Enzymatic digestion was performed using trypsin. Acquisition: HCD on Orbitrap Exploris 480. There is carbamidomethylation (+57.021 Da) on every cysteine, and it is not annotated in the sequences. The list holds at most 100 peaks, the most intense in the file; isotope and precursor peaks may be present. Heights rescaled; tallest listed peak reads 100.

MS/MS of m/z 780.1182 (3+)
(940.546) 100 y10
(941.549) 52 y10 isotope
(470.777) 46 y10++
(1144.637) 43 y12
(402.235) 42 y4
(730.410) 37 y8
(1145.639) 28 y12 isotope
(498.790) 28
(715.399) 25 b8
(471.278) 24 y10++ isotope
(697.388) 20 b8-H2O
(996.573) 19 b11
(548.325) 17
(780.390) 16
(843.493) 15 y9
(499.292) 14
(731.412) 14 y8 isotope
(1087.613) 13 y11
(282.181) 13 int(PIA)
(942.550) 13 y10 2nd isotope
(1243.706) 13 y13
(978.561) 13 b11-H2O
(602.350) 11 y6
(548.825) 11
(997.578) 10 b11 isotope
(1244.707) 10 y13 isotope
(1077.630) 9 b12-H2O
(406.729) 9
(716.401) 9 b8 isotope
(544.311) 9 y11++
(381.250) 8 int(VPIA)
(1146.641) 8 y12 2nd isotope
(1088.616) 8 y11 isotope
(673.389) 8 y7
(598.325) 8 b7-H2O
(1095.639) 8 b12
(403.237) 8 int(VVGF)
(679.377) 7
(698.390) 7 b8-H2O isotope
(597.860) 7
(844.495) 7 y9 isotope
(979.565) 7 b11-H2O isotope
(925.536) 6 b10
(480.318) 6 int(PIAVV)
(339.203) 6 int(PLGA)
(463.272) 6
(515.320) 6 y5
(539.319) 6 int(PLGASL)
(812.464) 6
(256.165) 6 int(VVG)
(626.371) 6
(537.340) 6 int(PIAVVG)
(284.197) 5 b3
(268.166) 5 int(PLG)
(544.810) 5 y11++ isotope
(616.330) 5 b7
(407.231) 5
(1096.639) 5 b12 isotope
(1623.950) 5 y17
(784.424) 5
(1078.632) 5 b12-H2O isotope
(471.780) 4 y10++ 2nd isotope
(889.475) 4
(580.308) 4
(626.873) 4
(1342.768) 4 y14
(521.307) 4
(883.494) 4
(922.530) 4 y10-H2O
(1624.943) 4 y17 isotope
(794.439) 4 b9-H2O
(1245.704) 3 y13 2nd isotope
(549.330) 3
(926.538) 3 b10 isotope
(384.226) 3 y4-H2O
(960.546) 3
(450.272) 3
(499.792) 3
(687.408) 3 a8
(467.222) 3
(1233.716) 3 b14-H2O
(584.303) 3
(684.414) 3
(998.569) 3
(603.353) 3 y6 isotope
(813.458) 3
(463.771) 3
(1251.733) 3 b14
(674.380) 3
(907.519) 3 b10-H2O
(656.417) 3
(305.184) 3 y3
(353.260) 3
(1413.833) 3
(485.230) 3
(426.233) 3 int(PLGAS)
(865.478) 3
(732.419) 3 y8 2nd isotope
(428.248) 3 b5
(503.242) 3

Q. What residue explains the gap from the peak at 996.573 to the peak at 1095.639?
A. They sit 99.066 apart, and that matches valine (V) (residue mass 99.068).

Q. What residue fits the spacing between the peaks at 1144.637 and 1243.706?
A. The step is 99.069; valine (V) has residue mass 99.068 and matches it.

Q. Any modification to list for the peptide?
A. Modifications to report: none.

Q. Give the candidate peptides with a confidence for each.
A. VLAGSSTVPIAVVGFPLGASLPSAK [confident]

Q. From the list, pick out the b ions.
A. b3, b5, b7, b8, b10, b11, b12 and b14.